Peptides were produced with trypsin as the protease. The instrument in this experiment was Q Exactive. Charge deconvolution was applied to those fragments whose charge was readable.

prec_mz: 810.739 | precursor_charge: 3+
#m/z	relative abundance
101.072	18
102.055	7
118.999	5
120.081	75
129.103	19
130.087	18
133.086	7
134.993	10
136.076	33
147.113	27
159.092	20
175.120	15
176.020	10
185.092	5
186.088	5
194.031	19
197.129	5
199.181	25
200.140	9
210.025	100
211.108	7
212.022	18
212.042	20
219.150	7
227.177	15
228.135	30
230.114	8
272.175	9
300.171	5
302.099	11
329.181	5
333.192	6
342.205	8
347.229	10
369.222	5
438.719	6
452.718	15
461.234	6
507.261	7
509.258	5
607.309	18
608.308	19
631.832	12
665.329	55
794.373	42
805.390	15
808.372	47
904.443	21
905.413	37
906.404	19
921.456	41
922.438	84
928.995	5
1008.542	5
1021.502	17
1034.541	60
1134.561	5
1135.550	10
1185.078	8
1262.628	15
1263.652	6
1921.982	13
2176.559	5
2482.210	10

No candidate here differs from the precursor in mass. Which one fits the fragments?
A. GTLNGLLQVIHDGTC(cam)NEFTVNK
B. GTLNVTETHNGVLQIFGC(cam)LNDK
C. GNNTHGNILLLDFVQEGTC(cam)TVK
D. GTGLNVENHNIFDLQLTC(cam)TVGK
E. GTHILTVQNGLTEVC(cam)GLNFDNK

Choice C, GNNTHGNILLLDFVQEGTC(cam)TVK. Matches (b and y ions) = 1 for A, 1 for B, 13 for C, 5 for D and 2 for E.

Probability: 0.99
Ions assigned: 101.072 [Imm-Q], 102.055 [Imm-E], 120.081 [Imm-F], 129.103 [y_1-H2O], 130.087 [y_1-NH3], 147.113 [y_1], 199.181 [internal-IL-CO], 200.140 [internal-NI-CO], 227.177 [internal-IL], 228.135 [internal-NI], 342.205 [internal-LLD], 347.229 [y_3], 452.718 [b_9-NH3^2], 461.234 [b_9^2], 507.261 [y_4], 509.258 [b_10-NH3^2], 608.308 [y_5], 631.832 [b_12^2], 665.329 [y_6], 794.373 [y_7], 808.372 [b_8], 905.413 [y_8-NH3], 921.456 [b_9], 922.438 [y_8], 1021.502 [y_9], 1034.541 [b_10]